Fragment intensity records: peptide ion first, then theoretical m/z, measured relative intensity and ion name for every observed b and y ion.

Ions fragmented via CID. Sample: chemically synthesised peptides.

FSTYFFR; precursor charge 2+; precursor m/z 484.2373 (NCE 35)
```text
175.119 | 6 <y1>
235.108 | 42 <b2>
316.663 | 4 <y4++>
322.187 | 10 <y2>
336.155 | 5 <b3>
367.187 | 11 <y5++>
410.703 | 9 <y6++>
469.256 | 43 <y3>
499.219 | 3 <b4>
632.319 | 39 <y4>
646.287 | 3 <b5>
733.367 | 100 <y5>
793.356 | 4 <b6>
820.399 | 13 <y6>
```

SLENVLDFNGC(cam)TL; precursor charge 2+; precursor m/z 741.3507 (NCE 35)
```text
330.166 | 5 <b3>
444.209 | 5 <b4>
450.202 | 3 <y4>
543.277 | 32 <b5>
564.245 | 16 <y5>
656.361 | 58 <b6>
711.313 | 34 <y6>
771.388 | 11 <b7>
826.340 | 100 <y7>
918.457 | 14 <b8>
939.424 | 45 <y8>
1032.500 | 9 <b9>
1038.492 | 10 <y9>
1089.521 | 16 <b10>
1152.535 | 3 <y10>
1249.552 | 3 <b11>
1350.599 | 3 <b12>
```

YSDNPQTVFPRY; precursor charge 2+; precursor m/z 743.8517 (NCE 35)
```text
251.103 | 1 <b2>
338.182 | 2 <y2>
366.130 | 1 <b3>
435.235 | 41 <y3>
455.743 | 1 <y7++>
480.173 | 8 <b4>
504.269 | 6 <y8++>
561.291 | 2 <y9++>
577.225 | 1 <b5>
582.303 | 100 <y4>
618.804 | 1 <y10++>
653.315 | 5 <b11++>
662.320 | 2 <y11++>
681.372 | 12 <y5>
705.284 | 4 <b6>
782.420 | 13 <y6>
806.332 | 2 <b7>
905.400 | 25 <b8>
910.478 | 3 <y7>
1007.531 | 27 <y8>
1052.468 | 12 <b9>
1121.574 | 3 <y9>
1149.521 | 1 <b10>
1236.601 | 3 <y10>
1305.622 | 1 <b11>
1323.633 | 1 <y11>
```

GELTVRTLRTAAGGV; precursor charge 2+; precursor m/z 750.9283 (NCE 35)
```text
232.129 | 1 <y3>
300.155 | 2 <b3>
303.166 | 2 <y4>
316.180 | 1 <y7++>
374.203 | 1 <y5>
379.214 | 1 <b7++>
401.203 | 2 <b4>
423.246 | 1 <y9++>
475.251 | 2 <y6>
500.271 | 2 <b5>
501.296 | 3 <y10++>
513.806 | 12 <b9++>
550.830 | 7 <y11++>
564.330 | 3 <b10++>
599.849 | 5 <b11++>
601.354 | 4 <y12++>
631.352 | 7 <y7>
635.367 | 9 <b12++>
656.373 | 9 <b6>
657.896 | 100 <y13++>
663.878 | 6 <b13++>
692.389 | 18 <b14++>
722.418 | 1 <y14++>
744.436 | 5 <y8>
757.420 | 1 <b7>
845.484 | 20 <y9>
870.504 | 5 <b8>
1001.585 | 1 <y10>
1026.605 | 1 <b9>
1100.653 | 1 <y11>
1127.653 | 1 <b10>
1198.690 | 1 <b11>
1201.701 | 1 <y12>
1314.785 | 1 <y13>
1326.749 | 1 <b13>
1443.828 | 1 <y14>
```

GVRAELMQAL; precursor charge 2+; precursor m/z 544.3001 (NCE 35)
```text
157.097 | 1 <b2>
203.139 | 8 <y2>
257.143 | 1 <b5++>
313.198 | 6 <b3>
331.198 | 7 <y3>
379.205 | 1 <b7++>
384.235 | 1 <b4>
443.234 | 10 <b8++>
462.238 | 6 <y4>
466.255 | 1 <y8++>
478.753 | 100 <b9++>
513.278 | 7 <b5>
515.789 | 5 <y9++>
575.322 | 2 <y5>
626.362 | 8 <b6>
704.365 | 1 <y6>
757.403 | 16 <b7>
775.402 | 1 <y7>
885.461 | 20 <b8>
931.503 | 1 <y8>
956.498 | 5 <b9>
```

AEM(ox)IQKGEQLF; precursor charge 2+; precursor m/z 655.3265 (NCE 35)
```text
201.087 | 1 <b2>
279.170 | 12 <y2>
348.122 | 8 <b3>
359.184 | 1 <b6++>
361.198 | 1 <y6++>
407.229 | 5 <y3>
425.227 | 1 <y7++>
452.216 | 3 <b8++>
461.206 | 11 <b4>
516.245 | 51 <b9++>
536.271 | 1 <y4>
555.287 | 9 <y9++>
572.787 | 100 <b10++>
589.265 | 15 <b5>
593.293 | 3 <y5>
619.808 | 1 <y10++>
717.360 | 7 <b6>
721.388 | 11 <y6>
774.381 | 2 <b7>
849.446 | 6 <y7>
903.424 | 18 <b8>
962.531 | 5 <y8>
1031.483 | 29 <b9>
1109.566 | 2 <y9>
1144.567 | 3 <b10>
```

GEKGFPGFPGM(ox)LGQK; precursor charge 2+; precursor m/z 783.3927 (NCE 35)
```text
275.171 | 1 <y2>
315.166 | 4 <b3>
332.193 | 2 <y3>
337.169 | 1 <b7++>
372.188 | 4 <b4>
445.277 | 2 <y4>
447.231 | 1 <y8++>
459.229 | 1 <b9++>
519.256 | 45 <b5>
524.268 | 3 <y10++>
561.258 | 1 <b11++>
592.312 | 1 <y5>
616.309 | 4 <b6>
617.800 | 2 <b12++>
626.313 | 1 <y12++>
646.311 | 1 <b13++>
649.334 | 2 <y6>
673.330 | 3 <b7>
690.361 | 19 <y13++>
710.340 | 2 <b14++>
746.387 | 39 <y7>
754.882 | 4 <y14++>
820.399 | 23 <b8>
893.455 | 4 <y8>
917.452 | 1 <b9>
950.476 | 5 <y9>
974.473 | 1 <b10>
1047.529 | 100 <y10>
1121.508 | 2 <b11>
1194.598 | 5 <y11>
1234.593 | 3 <b12>
1251.619 | 12 <y12>
1291.614 | 1 <b13>
1379.714 | 1 <y13>
1419.673 | 2 <b14>
```

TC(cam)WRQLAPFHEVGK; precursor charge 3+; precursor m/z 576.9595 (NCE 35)
```text
204.134 | 1 <y2>
262.086 | 6 <b2>
285.156 | 3 <y5++>
303.203 | 5 <y3>
366.666 | 6 <b5++>
407.216 | 44 <y7++>
423.208 | 14 <b6++>
432.245 | 4 <y4>
448.165 | 9 <b3>
458.727 | 23 <b7++>
499.277 | 3 <y9++>
507.253 | 4 <b8++>
569.304 | 11 <y5>
604.266 | 4 <b4>
641.357 | 3 <y11++>
649.317 | 4 <b10++>
713.838 | 8 <b11++>
716.373 | 6 <y6>
732.325 | 5 <b5>
734.396 | 31 <y12++>
763.372 | 6 <b12++>
791.883 | 8 <b13++>
813.425 | 100 <y7>
814.412 | 39 <y13++>
845.409 | 7 <b6>
884.462 | 9 <y8>
916.446 | 30 <b7>
997.547 | 1 <y9>
1125.605 | 1 <y10>
1160.567 | 1 <b9>
```